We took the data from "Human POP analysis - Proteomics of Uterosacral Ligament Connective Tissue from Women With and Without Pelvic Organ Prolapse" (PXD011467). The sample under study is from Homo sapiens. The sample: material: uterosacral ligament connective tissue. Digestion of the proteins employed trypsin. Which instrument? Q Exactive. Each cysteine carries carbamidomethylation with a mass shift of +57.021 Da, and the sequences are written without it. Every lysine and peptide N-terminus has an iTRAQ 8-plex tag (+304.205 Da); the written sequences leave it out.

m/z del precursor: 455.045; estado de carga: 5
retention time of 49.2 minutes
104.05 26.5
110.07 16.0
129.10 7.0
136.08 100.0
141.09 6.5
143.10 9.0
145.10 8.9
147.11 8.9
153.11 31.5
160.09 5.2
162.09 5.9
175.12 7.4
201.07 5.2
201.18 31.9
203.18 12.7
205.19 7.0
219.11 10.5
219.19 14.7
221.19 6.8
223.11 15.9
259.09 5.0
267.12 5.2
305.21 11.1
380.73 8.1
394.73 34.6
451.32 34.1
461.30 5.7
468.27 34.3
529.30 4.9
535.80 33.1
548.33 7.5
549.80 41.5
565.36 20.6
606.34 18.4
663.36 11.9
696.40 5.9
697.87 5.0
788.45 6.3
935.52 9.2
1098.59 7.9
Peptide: TRPEFYLNSYMNK
Confidence: 99%
Elemental formula: C89[13C]14H159N25[15N]2O28S; Monoisotopic mass: 2270.1979 Da; Bonds covered: 8 of 12; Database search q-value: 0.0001; Source protein: Collagen alpha-3(VI) chain (COL6A3, P12111); Position in protein: 1076-1088; Protein's organism: Homo sapiens; Neutral mass: 2270.189 Da; Residues the ladder does not order: T1-E4, S9-Y10
Interpreted peaks: immonium M (104.05), immonium Y (136.08), b4^2 (394.73), y1 (451.32), b5^2 (468.27), y2-NH3 (548.33), b6^2 (549.80), y2 (565.36), b7^2 (606.34), b8^2 (663.36), y3 (696.40), b9-H2O^2 (697.87), b4 (788.45), b5 (935.52), b6 (1098.59)